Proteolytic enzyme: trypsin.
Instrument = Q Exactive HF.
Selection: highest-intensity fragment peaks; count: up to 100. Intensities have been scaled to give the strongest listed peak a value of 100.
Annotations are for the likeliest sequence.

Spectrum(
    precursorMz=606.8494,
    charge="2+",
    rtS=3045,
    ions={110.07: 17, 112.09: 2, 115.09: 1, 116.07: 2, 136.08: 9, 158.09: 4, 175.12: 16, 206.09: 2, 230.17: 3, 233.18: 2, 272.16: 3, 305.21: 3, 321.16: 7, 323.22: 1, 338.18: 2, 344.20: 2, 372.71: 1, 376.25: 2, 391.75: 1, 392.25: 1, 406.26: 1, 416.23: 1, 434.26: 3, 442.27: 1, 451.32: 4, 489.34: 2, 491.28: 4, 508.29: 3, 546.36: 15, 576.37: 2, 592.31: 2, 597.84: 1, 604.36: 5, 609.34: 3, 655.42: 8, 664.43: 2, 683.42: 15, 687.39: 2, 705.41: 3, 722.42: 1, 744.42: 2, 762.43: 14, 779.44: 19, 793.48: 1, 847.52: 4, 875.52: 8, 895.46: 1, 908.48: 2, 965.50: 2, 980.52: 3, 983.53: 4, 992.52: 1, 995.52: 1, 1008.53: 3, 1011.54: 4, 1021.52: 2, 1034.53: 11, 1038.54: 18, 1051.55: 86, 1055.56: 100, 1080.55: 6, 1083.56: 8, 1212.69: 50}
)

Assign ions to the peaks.
- 112.09: Imm-R-NH3
- 136.08: Imm-Y
- 158.09: y1-NH3
- 175.12: y1
- 272.16: int GIT
- 305.21: cleaved tag
- 321.16: y2-NH3
- 338.18: y2
- 406.26: a1
- 434.26: b1
- 491.28: b2
- 508.29: y4
- 576.37: a3
- 592.31: y5-NH3
- 597.84: prec-H2O++
- 604.36: b3
- 609.34: y5
- 705.41: b4
- 722.42: y6
- 744.42: b5-H2O
- 762.43: b5
- 779.44: y7
- 847.52: a6
- 875.52: b6
- 1212.69: prec

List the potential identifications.
(tmtpro)-EGITGLYR
Estimated confidence: very likely, 90%
Next best: (tmtpro)-EGLTGLYR - long shot, 10%
Probable co-eluting peptide: (tmtpro)-AIGHVIEEGGVK(tmtpro), charge 3, m/z 606.36; its peaks: y1 451.32, b2 489.34, b3 546.36, y4 664.43, b4 683.42, y5 793.48